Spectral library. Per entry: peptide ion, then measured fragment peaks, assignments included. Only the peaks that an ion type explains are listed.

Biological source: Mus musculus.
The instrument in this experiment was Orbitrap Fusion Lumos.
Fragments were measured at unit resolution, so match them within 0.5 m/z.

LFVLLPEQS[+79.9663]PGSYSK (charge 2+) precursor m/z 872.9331
129.1,12 = y1-H2O
136.0,17 = imm Y
147.1,10 = y1
233.1,39 = a2
234.1,13 = y2
261.1,100 = b2
360.2,68 = b3
361.2,13 = b3 isotope
397.1,11 = y3
445.3,13 = a4
473.4,15 = b4
580.5,9 = y10++
620.4,13 = y6-H2O
638.3,41 = y6
639.3,16 = y6 isotope
707.4,10 = y7-H3PO4
1061.5,52 = y10-H3PO4
1062.5,21 = y9
1063.4,10 = y9 isotope
1159.5,9 = y10
Confidence: high, 98%

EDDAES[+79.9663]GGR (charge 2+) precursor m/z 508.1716
158.0,11 = y1-NH3
175.1,25 = y1
227.2,45 = b2-H2O
232.1,12 = y2
272.2,11 = y3-NH3
289.2,17 = y3
342.1,44 = b3-H2O
358.2,35 = y4-H3PO4
459.2,100 = parent-H3PO4++
487.3,72 = y5-H3PO4
488.2,15 = y5-H3PO4 isotope
558.3,36 = y6-H3PO4
559.3,12 = y6-H3PO4 isotope
656.3,65 = y6
657.2,31 = y6 isotope
673.3,20 = y7-H3PO4
Confidence: high, 99%